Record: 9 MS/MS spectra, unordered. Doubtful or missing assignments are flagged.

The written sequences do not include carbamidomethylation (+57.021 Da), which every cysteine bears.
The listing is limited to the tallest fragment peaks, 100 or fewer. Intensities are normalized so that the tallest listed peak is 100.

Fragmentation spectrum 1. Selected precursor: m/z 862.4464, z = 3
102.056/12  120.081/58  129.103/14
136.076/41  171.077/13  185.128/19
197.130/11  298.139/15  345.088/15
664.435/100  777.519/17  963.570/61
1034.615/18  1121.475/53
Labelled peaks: y1 +R(+10) (185.128), y6 (664.435), y7 +I (777.519), y9 +GE (963.570), y10 +A (1034.615), b10 (1121.475), Imm-E (102.056), Imm-F (120.081)
Ranking:
* TFSHELSDFGLESTAGEIPVVAIR(+10), 90%
Monoisotopic mass: 2584.3049 Da
Bonds covered: 6 of 23
Order taken from the database: T1-G10, L11-T14, G16-E17, P19-I23

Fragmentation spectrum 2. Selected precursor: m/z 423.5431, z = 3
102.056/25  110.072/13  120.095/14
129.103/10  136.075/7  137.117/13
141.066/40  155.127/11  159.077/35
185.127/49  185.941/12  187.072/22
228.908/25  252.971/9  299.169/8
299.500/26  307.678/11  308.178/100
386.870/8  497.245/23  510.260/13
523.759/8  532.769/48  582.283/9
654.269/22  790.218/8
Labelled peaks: y1 +R(+10) (185.127), y4^2+ +TYR(+10) (308.178), b2 +GE (187.072), b6 (654.269), y4-18^2+ (299.169), y7-18^2+ (497.245), y8-18^2+ (532.769), a2 (159.077), Imm-E (102.056), Imm-Y (136.075)
Ranking:
* GEADR(+10)DTYR(+10)R(+10), 30%
* none of these, 70%

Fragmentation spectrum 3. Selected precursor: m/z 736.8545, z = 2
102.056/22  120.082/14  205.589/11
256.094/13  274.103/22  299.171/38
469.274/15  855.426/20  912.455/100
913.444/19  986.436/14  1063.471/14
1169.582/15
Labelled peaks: y3 +GGR(+10) (299.171), y5 +GI (469.274), y9 (855.426), y10 +G (912.455), y13 +GSL (1169.582), internal SEG-18 (256.094), internal SEG (274.103), Imm-E (102.056)
Ranking:
* SSEGSLGGQNSGIGGR(+10), 90%
Monoisotopic mass: 1471.6891 Da
Bonds covered: 5 of 15
Order taken from the database: S1-E3, G4-L6, G8-S11, G12-I13, G14-R16

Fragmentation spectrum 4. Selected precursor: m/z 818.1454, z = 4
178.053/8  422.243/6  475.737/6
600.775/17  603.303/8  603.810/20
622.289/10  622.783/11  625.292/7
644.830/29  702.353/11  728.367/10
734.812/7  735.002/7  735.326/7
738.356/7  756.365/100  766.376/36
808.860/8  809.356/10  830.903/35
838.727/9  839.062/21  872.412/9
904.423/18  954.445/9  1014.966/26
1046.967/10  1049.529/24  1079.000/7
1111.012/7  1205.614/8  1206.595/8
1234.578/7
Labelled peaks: y12^2+ (644.830), y13^2+ +D (702.353), y15^2+ +GA (766.376), y16^2+ +E (830.903), y17^2+ +M(ox) (904.423), y20^2+ +GEV (1046.967), y21^2+ +Q (1111.012), y24^3+ +PPV (838.727), b6 (756.365), b8^2+ +PP (475.737), b9 +V (1049.529), y7-18^2+ (422.243), y17-64^2+ (872.412), b5-17 (625.292), b6-18 (738.356), a6 (728.367), y24^3+ isotope (839.062)
Ranking:
* R(+10)PQYSNPPVQGEVM(ox)EGADNQGAGEQGR(+10)PVR(+10), 90%
Monoisotopic mass: 3268.5422 Da
Bonds covered: 9 of 29
Order taken from the database: R1-N6, G11-V13, G16-A17, N19-R30

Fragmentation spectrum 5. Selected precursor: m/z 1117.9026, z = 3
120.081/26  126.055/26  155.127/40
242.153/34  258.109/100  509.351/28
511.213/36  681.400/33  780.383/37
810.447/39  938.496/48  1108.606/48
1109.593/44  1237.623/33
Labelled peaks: y1 +K(+8) (155.127), y4 +QIL (509.351), y6 +GD (681.400), y7 +E (810.447), y8 +Q (938.496), y10 +GL (1108.606), b3 +LAG (242.153), b6-17 (511.213), b9-17 (780.383), internal QE (258.109), Imm-F (120.081)
Ranking:
* LAGGNDVGIFVAGIQEGTSAEQEGLQEGDQILK(+8), 60%
* none of these, 40%

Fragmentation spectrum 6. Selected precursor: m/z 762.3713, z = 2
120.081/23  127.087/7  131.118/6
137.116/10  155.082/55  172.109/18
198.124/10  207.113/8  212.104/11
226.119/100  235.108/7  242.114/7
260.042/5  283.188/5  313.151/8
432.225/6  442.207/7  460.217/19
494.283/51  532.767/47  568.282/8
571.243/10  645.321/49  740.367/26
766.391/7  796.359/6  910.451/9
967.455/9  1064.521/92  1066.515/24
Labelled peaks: y2 +QK(+8) (283.188), y4 +PN (494.283), y7 +GSQ (766.391), y9 +GS (910.451), y10 +G (967.455), y11 +P (1064.521), y11^2+ (532.767), y12^2+ +A (568.282), y14^2+ +PG (645.321), b2 +FS (235.108), b5 +PGA (460.217), y1-18 (137.116), b5-18 (442.207), a2 (207.113), a5 (432.225), internal PG-28 (127.087), internal PG (155.082), internal QP-28 (198.124), internal PN (212.104), internal QP (226.119), internal SPG (242.114), internal SQP (313.151), Imm-F (120.081)
Ranking:
* FSPGAPGGSGSQPNQK(+8), 99%
Monoisotopic mass: 1522.7256 Da
Bonds covered: 8 of 15
Order taken from the database: F1-S2, P3-G4, G8-S9, G10-Q12, P13-N14, Q15-K16

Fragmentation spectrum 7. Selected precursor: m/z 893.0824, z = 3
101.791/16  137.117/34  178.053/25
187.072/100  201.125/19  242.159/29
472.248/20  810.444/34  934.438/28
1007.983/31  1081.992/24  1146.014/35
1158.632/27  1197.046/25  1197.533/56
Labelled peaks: y2 +SK(+8) (242.159), y4 +TE (472.248), y8 (810.444), y11 +PK(+8)D (1158.632), y17^2+ (934.438), y18^2+ +F (1007.983), y20^2+ +EM(ox) (1146.014), b2 +GE (187.072), y1-18 (137.117), internal VT (201.125)
Ranking:
* GEVTEM(ox)FSYEESNPK(+8)DPAAVTESK(+8), 90%
Monoisotopic mass: 2676.2084 Da
Bonds covered: 8 of 23
Order taken from the database: G1-E2, V3-T4, E5-M6, S8-N13, P14-D16, P17-V20, T21-E22, S23-K24

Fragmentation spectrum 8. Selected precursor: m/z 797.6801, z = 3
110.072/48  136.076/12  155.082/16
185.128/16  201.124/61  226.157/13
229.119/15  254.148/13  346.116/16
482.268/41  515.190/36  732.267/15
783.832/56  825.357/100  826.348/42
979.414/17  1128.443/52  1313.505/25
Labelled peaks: y1 +R(+10) (185.128), y9 (1128.443), y11 +GQ (1313.505), y14^2+ +PGV (783.832), b4 (515.190), b7 +PVN (825.357), b9 +PG (979.414), internal PG (155.082), internal PGV (254.148), internal GQC (346.116), Imm-H (110.072), Imm-Y (136.076)
Ranking:
* HEM(ox)TPVNPGVGQCCTSSYANR(+10), 90%
Monoisotopic mass: 2390.0077 Da
Bonds covered: 6 of 20
Order taken from the database: H1-T4, P5-N7, P8-G9, G11-Q12, C13-N20

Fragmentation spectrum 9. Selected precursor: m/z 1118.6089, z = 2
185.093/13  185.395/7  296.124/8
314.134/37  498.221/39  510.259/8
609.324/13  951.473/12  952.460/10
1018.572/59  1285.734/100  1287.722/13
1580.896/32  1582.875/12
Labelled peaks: y10 (1018.572), y13 +PAV (1285.734), y16 +PVV (1580.896), b10 (951.473), b17 (1582.875), internal SP (185.093), internal PTD-18 (296.124), internal PTD (314.134), internal PSPTD (498.221), internal PTDPV (510.259), internal PTDPVV (609.324)
Ranking:
* ASPSPTDPVVPAVPIGPPPAGFR(+10), 60%
* none of these, 40%

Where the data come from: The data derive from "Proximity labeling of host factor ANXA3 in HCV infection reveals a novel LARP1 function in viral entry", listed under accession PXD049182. Sample conditions: organism: Homo sapiens; hepatitis C virus; strain: Huh7.5; material: cell lysate streptavidin pull-down; extract: biotinylated proteins, streptavidin enrichment, in-gel trypsin digest. Proteolytic enzyme: trypsin. Instrument and fragmentation method: Q Exactive, HCD.